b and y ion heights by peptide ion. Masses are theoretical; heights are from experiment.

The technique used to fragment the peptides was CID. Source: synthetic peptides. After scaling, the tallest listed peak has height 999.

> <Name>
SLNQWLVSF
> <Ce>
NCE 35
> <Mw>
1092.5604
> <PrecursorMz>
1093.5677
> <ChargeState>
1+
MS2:
443.225[55] [b4]
629.304[180] [b5]
651.350[87] [y5]
742.388[416] [b6]
779.409[101] [y6]
841.457[999] [b7]
893.452[176] [y7]
928.489[798] [b8]

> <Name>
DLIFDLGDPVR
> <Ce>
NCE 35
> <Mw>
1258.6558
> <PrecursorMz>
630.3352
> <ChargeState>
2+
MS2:
229.118[230] [b2]
272.148[1] [y5++]
274.187[8] [y2]
328.690[1] [y6++]
342.202[320] [b3]
371.240[282] [y3]
459.738[13] [y8++]
486.267[304] [y4]
489.271[131] [b4]
516.280[356] [y9++]
543.289[605] [y5]
572.822[9] [y10++]
604.298[119] [b5]
656.373[167] [y6]
717.382[427] [b6]
771.400[367] [y7]
774.403[237] [b7]
889.430[214] [b8]
918.468[999] [y8]
986.483[5] [b9]
1031.552[165] [y9]
1085.551[96] [b10]

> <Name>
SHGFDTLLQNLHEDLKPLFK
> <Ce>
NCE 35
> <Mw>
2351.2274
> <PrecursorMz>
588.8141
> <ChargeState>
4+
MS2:
204.136[4] [y3++]
211.476[19] [y5+++]
215.098[9] [b4++]
225.098[114] [b2]
249.171[6] [y6+++]
252.663[13] [y4++]
272.611[5] [b5++]
282.120[17] [b3]
294.181[19] [y2]
316.710[9] [y5++]
323.135[21] [b6++]
330.527[21] [y8+++]
373.252[659] [y6++]
376.213[22] [y9+++]
379.677[65] [b7++]
407.265[27] [y3]
413.908[23] [y10+++]
429.188[18] [b4]
430.766[38] [y7++]
436.219[82] [b8++]
451.922[48] [y11+++]
455.230[16] [b12+++]
494.609[63] [y12+++]
495.287[87] [y8++]
498.244[33] [b13+++]
500.248[39] [b9++]
504.318[459] [y4]
532.303[349] [y13+++]
536.586[51] [b14+++]
544.215[124] [b5]
557.270[76] [b10++]
563.816[211] [y9++]
569.998[280] [y14+++]
603.680[79] [y15+++]
616.979[22] [b16+++]
620.358[112] [y10++]
632.413[42] [y5]
642.023[26] [y16+++]
645.263[238] [b6]
649.330[9] [b17+++]
677.380[524] [y11++]
691.046[75] [y17+++]
736.048[66] [b19+++]
741.409[999] [y12++]
745.497[49] [y6]
746.863[77] [b13++]
758.347[507] [b7]
797.951[955] [y13++]
804.376[982] [b14++]
854.493[105] [y14++]
860.524[67] [y7]
860.918[67] [b15++]
871.431[88] [b8]
905.017[26] [y15++]
924.966[25] [b16++]
962.531[32] [y16++]
973.492[7] [b17++]
989.567[22] [y8]
999.489[20] [b9]
1064.575[20] [y18++]
1113.532[5] [b10]
1126.625[6] [y9]
1226.616[6] [b11]
1239.710[2] [y10]

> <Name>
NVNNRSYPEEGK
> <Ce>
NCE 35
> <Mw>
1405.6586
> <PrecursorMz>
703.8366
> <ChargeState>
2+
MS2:
204.134[66] [y2]
214.119[14] [b2]
328.162[11] [b3]
333.177[155] [y3]
343.172[4] [b6++]
405.187[2] [y7++]
442.204[4] [b4]
462.219[36] [y4]
473.230[5] [b8++]
483.238[1] [y8++]
537.752[12] [b9++]
540.259[11] [y9++]
559.272[737] [y5]
597.281[165] [y10++]
598.306[95] [b5]
602.273[6] [b10++]
630.784[16] [b11++]
646.815[71] [y11++]
685.338[128] [b6]
722.336[63] [y6]
809.368[85] [y7]
848.401[999] [b7]
945.454[31] [b8]
965.469[41] [y8]
1074.496[364] [b9]
1079.512[41] [y9]
1193.555[119] [y10]
1203.539[438] [b10]
1260.560[107] [b11]
1292.623[2] [y11]

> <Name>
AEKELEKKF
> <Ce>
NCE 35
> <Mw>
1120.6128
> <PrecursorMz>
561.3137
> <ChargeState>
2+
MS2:
166.086[8] [y1]
201.087[17] [b2]
276.163[6] [y4++]
286.158[2] [b5++]
294.181[136] [y2]
329.182[24] [b3]
397.226[7] [y6++]
414.727[2] [b7++]
422.276[190] [y3]
458.225[96] [b4]
461.274[492] [y7++]
478.774[999] [b8++]
525.795[53] [y8++]
551.319[52] [y4]
571.309[44] [b5]
664.403[108] [y5]
700.351[220] [b6]
793.445[138] [y6]
828.446[200] [b7]
921.540[61] [y7]
956.541[21] [b8]
1050.583[1] [y8]

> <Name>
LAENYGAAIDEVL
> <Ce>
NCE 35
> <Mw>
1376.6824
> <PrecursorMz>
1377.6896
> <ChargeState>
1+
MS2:
428.214[5] [b4]
475.240[3] [y4]
588.324[29] [y5]
591.277[32] [b5]
648.299[7] [b6]
659.361[15] [y6]
719.336[39] [b7]
730.398[23] [y7]
787.420[58] [y8]
790.373[96] [b8]
903.457[211] [b9]
950.483[51] [y9]
1018.484[152] [b10]
1064.526[49] [y10]
1147.527[261] [b11]
1193.568[65] [y11]
1246.595[999] [b12]
1264.606[6] [y12]

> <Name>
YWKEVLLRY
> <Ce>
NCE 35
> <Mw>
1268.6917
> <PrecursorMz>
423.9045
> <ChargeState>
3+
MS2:
182.081[52] [y1]
226.137[39] [y3++]
239.626[10] [b3++]
282.679[247] [y4++]
304.147[48] [b4++]
332.213[44] [y5++]
338.182[161] [y2]
350.150[128] [b2]
353.682[215] [b5++]
410.224[296] [b6++]
451.266[999] [y3]
460.782[333] [y7++]
466.766[31] [b7++]
478.245[15] [b3]
544.816[86] [b8++]
553.821[417] [y8++]
564.350[396] [y4]
607.287[70] [b4]
663.419[37] [y5]
706.356[161] [b5]
792.461[27] [y6]
819.440[24] [b6]
920.556[2] [y7]

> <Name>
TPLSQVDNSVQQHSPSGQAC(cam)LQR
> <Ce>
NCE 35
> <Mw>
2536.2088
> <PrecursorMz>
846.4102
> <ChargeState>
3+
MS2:
303.178[15] [y2]
312.192[66] [b3]
388.198[13] [y6++]
399.224[50] [b4]
416.262[30] [y3]
460.224[9] [y8++]
527.282[80] [b5]
552.267[31] [y10++]
576.292[34] [y4]
620.796[88] [y11++]
626.351[139] [b6]
647.329[68] [y5]
684.826[28] [y12++]
717.852[153] [b13++]
741.378[149] [b7]
748.855[70] [y13++]
761.368[407] [b14++]
775.388[43] [y6]
798.389[63] [y14++]
832.409[71] [y7]
853.411[2] [b16++]
855.421[18] [b8]
898.926[312] [y16++]
919.441[36] [y8]
942.453[34] [b9]
945.951[29] [b18++]
956.440[750] [y17++]
981.469[22] [b19++]
1005.974[731] [y18++]
1016.494[605] [y9]
1041.521[42] [b10]
1061.484[311] [b20++]
1070.003[336] [y19++]
1103.526[267] [y10]
1113.519[999] [y20++]
1118.027[20] [b21++]
1169.580[30] [b11]
1170.062[373] [y21++]
1182.056[39] [b22++]
1218.588[16] [y22++]
1240.585[72] [y11]
1297.638[34] [b12]
1368.644[28] [y12]
1434.697[12] [b13]
1496.702[10] [y13]
1521.729[11] [b14]
1595.771[5] [y14]
1682.803[2] [y15]
1796.846[2] [y16]
1911.873[1] [y17]

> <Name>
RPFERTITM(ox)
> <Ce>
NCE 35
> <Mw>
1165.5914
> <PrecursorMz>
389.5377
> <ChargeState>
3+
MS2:
166.053[167] [y1]
201.118[7] [b3++]
254.161[31] [b2]
267.101[98] [y2]
319.171[4] [y5++]
343.690[20] [b5++]
380.185[31] [y3]
383.692[210] [y6++]
394.214[3] [b6++]
401.230[3] [b3]
450.756[250] [b7++]
457.226[53] [y7++]
481.233[5] [y4]
501.280[999] [b8++]
530.272[2] [b4]
637.334[7] [y5]
766.376[1] [y6]

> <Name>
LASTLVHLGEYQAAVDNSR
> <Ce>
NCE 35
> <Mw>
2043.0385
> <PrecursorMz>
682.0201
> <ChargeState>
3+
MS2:
246.114[18] [y4++]
262.151[53] [y2]
272.160[18] [b3]
295.648[28] [y5++]
331.167[12] [y6++]
361.713[12] [b7++]
366.685[31] [y7++]
373.208[46] [b4]
376.194[177] [y3]
418.255[21] [b8++]
430.715[89] [y8++]
486.292[38] [b5]
491.221[831] [y4]
511.287[49] [b10++]
512.246[139] [y9++]
576.768[84] [y10++]
585.361[122] [b6]
590.289[960] [y5]
592.819[209] [b11++]
605.278[68] [y11++]
656.848[607] [b12++]
661.326[999] [y6]
661.820[999] [y12++]
692.367[398] [b13++]
722.420[87] [b7]
730.350[109] [y13++]
732.363[896] [y7]
777.420[616] [b15++]
779.884[191] [y14++]
834.933[400] [b16++]
835.504[400] [b8]
836.426[252] [y15++]
860.422[109] [y8]
886.950[105] [y16++]
891.955[64] [b17++]
892.525[173] [b9]
930.466[759] [y17++]
935.471[71] [b18++]
965.984[38] [y18++]
1021.568[135] [b10]
1023.485[26] [y9]
1152.528[9] [y10]
1184.631[98] [b11]
1209.549[24] [y11]
1312.690[42] [b12]
1322.634[8] [y12]
1383.727[11] [b13]
1454.764[13] [b14]
1668.859[3] [b16]

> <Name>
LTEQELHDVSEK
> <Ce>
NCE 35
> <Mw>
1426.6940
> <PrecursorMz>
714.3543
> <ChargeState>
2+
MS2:
215.139[37] [b2]
276.155[73] [y2]
344.182[40] [b3]
357.674[25] [y6++]
363.187[472] [y3]
414.217[23] [y7++]
426.217[5] [b7++]
462.256[741] [y4]
472.240[102] [b4]
483.730[23] [b8++]
542.767[103] [y9++]
577.283[865] [y5]
601.283[243] [b5]
607.288[843] [y10++]
641.302[66] [b11++]
657.812[999] [y11++]
827.426[747] [y7]
851.426[464] [b7]
956.468[769] [y8]
966.453[769] [b8]
1065.521[766] [b9]
1084.527[318] [y9]
1152.553[205] [b10]
1213.570[269] [y10]
1281.596[375] [b11]
1314.617[7] [y11]

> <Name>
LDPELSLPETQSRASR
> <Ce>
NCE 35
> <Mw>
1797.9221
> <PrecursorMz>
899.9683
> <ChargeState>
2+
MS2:
262.151[1] [y2]
326.171[1] [b3]
333.188[1] [y3]
455.214[1] [b4]
489.289[1] [y4]
516.265[3] [y9++]
568.298[2] [b5]
572.807[2] [y10++]
576.321[1] [y5]
616.323[3] [y11++]
655.330[2] [b6]
672.865[45] [y12++]
704.380[1] [y6]
737.386[1] [y13++]
768.414[10] [b7]
769.396[3] [b14++]
785.913[999] [y14++]
805.427[9] [y7]
812.912[1] [b15++]
843.426[3] [y15++]
865.467[4] [b8]
934.470[1] [y8]
994.509[2] [b9]
1031.523[6] [y9]
1095.557[1] [b10]
1144.607[2] [y10]
1223.615[2] [b11]
1231.639[1] [y11]
1310.647[1] [b12]
1344.723[1] [y12]
1466.749[1] [b13]
1473.766[1] [y13]
1537.786[1] [b14]
1570.818[1] [y14]
1624.818[1] [b15]

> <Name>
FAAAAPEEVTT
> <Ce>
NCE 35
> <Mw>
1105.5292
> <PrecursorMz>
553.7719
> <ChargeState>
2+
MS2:
219.113[51] [b2]
221.113[135] [y2]
290.150[73] [b3]
320.182[24] [y3]
361.187[145] [b4]
432.224[728] [b5]
449.224[39] [y4]
529.277[26] [b6]
578.267[16] [y5]
658.320[75] [b7]
675.320[999] [y6]
746.357[143] [y7]
787.362[88] [b8]
817.394[35] [y8]
886.430[472] [b9]
888.431[42] [y9]
959.468[3] [y10]
987.478[258] [b10]

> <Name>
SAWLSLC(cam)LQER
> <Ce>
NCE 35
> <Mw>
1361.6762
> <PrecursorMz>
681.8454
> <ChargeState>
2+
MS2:
304.162[90] [y2]
345.156[309] [b3]
353.171[10] [y5++]
432.220[187] [y3]
453.229[329] [y7++]
458.240[305] [b4]
509.771[131] [y8++]
545.272[415] [b5]
545.304[415] [y4]
602.811[920] [y9++]
638.329[217] [y10++]
658.356[347] [b6]
705.335[718] [y5]
818.387[606] [b7]
818.419[606] [y6]
905.451[999] [y7]
931.471[327] [b8]
1018.535[283] [y8]
1059.529[93] [b9]
1188.572[94] [b10]
1204.614[55] [y9]
1275.651[4] [y10]